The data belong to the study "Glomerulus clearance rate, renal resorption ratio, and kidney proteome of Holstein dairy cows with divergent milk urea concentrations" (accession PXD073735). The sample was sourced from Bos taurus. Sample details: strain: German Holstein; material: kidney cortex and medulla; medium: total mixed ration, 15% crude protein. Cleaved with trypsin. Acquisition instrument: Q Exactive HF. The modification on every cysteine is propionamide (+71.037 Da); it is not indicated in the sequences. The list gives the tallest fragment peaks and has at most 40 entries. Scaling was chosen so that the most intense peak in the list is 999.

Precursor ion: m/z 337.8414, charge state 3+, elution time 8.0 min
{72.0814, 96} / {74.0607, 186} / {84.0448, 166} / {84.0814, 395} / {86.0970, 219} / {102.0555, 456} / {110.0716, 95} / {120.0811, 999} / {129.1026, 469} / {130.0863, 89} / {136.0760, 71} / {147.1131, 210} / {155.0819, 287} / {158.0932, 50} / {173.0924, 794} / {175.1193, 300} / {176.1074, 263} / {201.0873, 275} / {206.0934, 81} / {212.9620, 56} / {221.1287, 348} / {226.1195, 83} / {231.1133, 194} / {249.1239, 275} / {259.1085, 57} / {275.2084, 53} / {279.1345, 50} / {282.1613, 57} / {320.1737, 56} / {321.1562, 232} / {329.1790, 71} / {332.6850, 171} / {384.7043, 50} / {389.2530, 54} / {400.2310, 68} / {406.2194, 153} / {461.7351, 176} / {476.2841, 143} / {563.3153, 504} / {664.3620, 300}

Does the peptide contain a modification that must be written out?
No modifications to list.

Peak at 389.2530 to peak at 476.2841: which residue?
A residue mass of 87.0320, that of serine (S), matches the observed gap of 87.0311.

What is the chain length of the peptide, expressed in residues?
Residues: 9.

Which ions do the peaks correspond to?
- y1 +K, 147.1131
- y1++, 74.0607
- y2 +K, 275.2084
- y3 +N, 389.2530
- y4 +S, 476.2841
- y5 +S, 563.3153
- y5++, 282.1613
- y6 +T, 664.3620
- y6++, 332.6850
- y7++ +F, 406.2194
- b2 +AE, 201.0873
- y1-H2O, 129.1026
- y1-NH3, 130.0863
- y8-H2O++, 461.7351
- a2, 173.0924
- internal-FT-CO, 221.1287
- internal-FT-H2O, 231.1133
- internal-FT, 249.1239
- imm E-H2O, 84.0448
- imm K-NH3, 84.0814
- imm E, 102.0555
- imm F, 120.0811

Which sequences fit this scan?
AEFTSSNKK
Confidence: very strong
Close rivals: none close

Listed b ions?
b2.